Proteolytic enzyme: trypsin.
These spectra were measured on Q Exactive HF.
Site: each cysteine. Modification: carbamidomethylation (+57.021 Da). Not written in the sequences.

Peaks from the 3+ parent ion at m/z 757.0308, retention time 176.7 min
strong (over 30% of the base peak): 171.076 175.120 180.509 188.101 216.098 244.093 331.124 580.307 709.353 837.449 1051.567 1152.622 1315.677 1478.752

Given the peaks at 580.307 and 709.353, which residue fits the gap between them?
The difference is 129.046, which corresponds to glutamate (E), residue mass 129.043.

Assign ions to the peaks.
175.120 = y1 +R, 580.307 = y4 +YLE, 709.353 = y5 +E, 837.449 = y6 +K, 1051.567 = y8 +TL, 1152.622 = y9 +T, 1315.677 = y10 +Y, 1478.752 = y11 +Y, 216.098 = b2 +NT, 331.124 = b3 +D, 188.101 = a2, 244.093 = int DQ

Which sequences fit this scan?
NTDQQGFYYTTLKEYLER
Estimated probability: 0.99
Next best: none in contention

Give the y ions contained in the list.
y1, y4, y5, y6, y8, y9, y10 and y11.

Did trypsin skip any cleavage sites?
1 altogether: after K13.

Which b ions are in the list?
b2 and b3.

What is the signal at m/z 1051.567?
The peak at m/z 1051.567 is the ion y8, which here means the last 8 residues (TLKEYLER), charge 1+.